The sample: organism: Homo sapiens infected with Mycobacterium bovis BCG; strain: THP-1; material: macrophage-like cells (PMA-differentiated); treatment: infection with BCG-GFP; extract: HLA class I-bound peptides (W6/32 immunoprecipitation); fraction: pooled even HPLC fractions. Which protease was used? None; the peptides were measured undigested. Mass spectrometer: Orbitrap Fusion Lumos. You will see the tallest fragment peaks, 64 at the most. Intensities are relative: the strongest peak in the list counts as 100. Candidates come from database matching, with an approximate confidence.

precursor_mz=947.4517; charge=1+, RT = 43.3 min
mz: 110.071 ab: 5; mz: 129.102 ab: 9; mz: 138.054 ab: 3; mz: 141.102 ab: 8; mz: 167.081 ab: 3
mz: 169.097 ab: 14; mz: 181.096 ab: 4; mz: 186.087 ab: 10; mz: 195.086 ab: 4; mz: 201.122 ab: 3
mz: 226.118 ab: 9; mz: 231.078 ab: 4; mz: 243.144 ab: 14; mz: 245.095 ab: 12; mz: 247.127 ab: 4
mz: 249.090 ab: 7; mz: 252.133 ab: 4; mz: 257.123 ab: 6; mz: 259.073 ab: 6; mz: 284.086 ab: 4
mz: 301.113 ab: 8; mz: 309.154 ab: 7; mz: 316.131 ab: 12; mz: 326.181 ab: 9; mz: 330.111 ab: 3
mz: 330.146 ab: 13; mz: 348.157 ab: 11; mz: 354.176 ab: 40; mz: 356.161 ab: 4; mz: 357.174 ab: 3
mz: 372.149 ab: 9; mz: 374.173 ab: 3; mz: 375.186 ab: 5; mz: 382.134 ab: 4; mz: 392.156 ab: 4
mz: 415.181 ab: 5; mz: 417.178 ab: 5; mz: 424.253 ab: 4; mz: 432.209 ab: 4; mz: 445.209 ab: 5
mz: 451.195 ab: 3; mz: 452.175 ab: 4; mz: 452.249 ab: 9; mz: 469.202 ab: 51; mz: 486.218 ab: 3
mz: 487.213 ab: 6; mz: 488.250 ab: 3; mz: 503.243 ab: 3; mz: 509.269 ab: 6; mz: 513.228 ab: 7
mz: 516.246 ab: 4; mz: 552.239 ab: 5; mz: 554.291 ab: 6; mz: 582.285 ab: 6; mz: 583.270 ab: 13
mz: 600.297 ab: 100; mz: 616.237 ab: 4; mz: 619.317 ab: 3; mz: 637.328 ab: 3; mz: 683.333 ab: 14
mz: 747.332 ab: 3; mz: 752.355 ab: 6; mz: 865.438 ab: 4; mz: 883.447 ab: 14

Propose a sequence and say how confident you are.
1) VTM(ox)PAGQDL, firm, 99%

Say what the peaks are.
- 201.122: b2
- 226.118: internal-PAG
- 247.127: y2
- 257.123: internal-AGQ
- 301.113: internal-GQD
- 316.131: internal-M(ox)PA
- 348.157: b3
- 354.176: internal-PAGQ
- 357.174: y3-H2O
- 372.149: internal-AGQD
- 375.186: y3
- 415.181: y4-NH3
- 417.178: internal-TM(ox)PA
- 432.209: y4
- 445.209: b4
- 452.249: b5-CH4SO
- 469.202: internal-PAGQD
- 486.218: y5-NH3
- 488.250: a5
- 503.243: y5
- 509.269: b6-CH4SO
- 516.246: b5
- 582.285: y6-H2O
- 583.270: y6-NH3
- 600.297: y6
- 637.328: b7-CH4SO
- 683.333: y7-CH4SO
- 747.332: y7
- 752.355: b8-CH4SO
- 883.447: parent-CH4SO

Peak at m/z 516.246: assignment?
The ion observed at m/z 516.246 is b5. It represents the first 5 residues (VTMPA), charge 1+.

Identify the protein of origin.
Nuclear transcription factor Y subunit gamma (NFYC, Q13952, Homo sapiens), residues 427 to 435.